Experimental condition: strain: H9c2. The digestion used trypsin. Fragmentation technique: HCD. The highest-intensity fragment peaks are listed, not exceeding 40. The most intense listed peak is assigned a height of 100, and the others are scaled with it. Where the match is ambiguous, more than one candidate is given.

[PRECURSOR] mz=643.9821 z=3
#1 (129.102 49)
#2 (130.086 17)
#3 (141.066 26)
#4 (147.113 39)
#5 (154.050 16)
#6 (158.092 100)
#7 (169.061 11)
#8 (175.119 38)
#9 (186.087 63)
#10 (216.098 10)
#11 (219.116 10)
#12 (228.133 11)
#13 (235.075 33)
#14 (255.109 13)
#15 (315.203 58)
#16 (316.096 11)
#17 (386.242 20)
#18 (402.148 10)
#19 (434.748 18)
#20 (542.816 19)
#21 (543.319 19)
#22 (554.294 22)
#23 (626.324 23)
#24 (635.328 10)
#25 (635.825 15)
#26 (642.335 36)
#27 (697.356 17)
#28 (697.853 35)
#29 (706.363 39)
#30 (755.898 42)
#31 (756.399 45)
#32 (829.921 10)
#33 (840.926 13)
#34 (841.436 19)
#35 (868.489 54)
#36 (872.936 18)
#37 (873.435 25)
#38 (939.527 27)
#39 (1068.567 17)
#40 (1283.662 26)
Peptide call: NASM[Oxidation]VQSQEAPKQEAPAK, high
Modified residues: oxidation on M4 | Precursor mass error: -0.9 ppm | Backbone bonds with an ion: 10 of 17 | Stretches of unproven order: N1-A2, S3-M4, S7-Q8, P11-E14, P16-A17
Fragment ions: 129.102 y1-H2O; 130.086 y1-NH3; 147.113 y1; 158.092 a2; 169.061 b2-NH3; 186.087 b2; 216.098 internal-QS; 228.133 internal-VQ; 235.075 internal-SM[Oxidation]; 255.109 b3-H2O; 315.203 y3; 386.242 y4; 402.148 b4-H2O; 434.748 y8++; 554.294 internal-PKQEA; 642.335 y12++; 697.356 y13-H2O++; 697.853 y13-NH3++; 706.363 y13++; 755.898 y14++; 756.399 y14++ iso1; 868.489 y8; 872.936 y16++; 873.435 y16++ iso1; 939.527 y9; 1068.567 y10; 1283.662 y12